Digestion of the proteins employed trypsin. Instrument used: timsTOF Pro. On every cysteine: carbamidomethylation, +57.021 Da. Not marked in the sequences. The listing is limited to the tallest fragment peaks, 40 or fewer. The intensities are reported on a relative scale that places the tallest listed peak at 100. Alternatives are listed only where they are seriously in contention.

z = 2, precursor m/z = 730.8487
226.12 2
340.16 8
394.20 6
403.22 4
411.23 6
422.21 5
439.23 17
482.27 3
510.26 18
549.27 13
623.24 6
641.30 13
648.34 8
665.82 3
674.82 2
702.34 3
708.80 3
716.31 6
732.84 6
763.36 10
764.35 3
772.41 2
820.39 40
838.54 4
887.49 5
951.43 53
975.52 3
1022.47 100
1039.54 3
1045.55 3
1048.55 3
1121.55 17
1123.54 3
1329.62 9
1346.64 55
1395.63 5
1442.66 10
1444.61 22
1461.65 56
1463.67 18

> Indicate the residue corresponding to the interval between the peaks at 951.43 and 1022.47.
Between the peaks lies a gap of 71.04, matching alanine (A), for which the residue mass is 71.04.

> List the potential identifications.
GGPQVAMGDVWSTR
How sure: confident

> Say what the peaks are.
226.12 [int PQ] | 340.16 [b4+] | 422.21 [b5-NH3+] | 439.23 [b5+] | 482.27 [a6+] | 510.26 [b6+] | 549.27 [y4+] | 641.30 [b7+] | 648.34 [y5+] | 702.34 [y13++] | 763.36 [y6+] | 820.39 [y7+] | 951.43 [y8+] | 1022.47 [y9+] | 1121.55 [y10+] | 1329.62 [y12-NH3+] | 1346.64 [y12+]

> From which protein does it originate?
Dipeptidyl-peptidase V (PDIGIT_LOCUS10922, A0A9W4XXH6), residues 487 to 500.

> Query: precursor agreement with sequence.
The m/z should be 730.8512 in theory, so the error is -3.4 ppm.

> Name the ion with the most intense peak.
The ion observed at m/z 1022.47 is y9+. It represents the last 9 residues (AMGDVWSTR), charge 1+.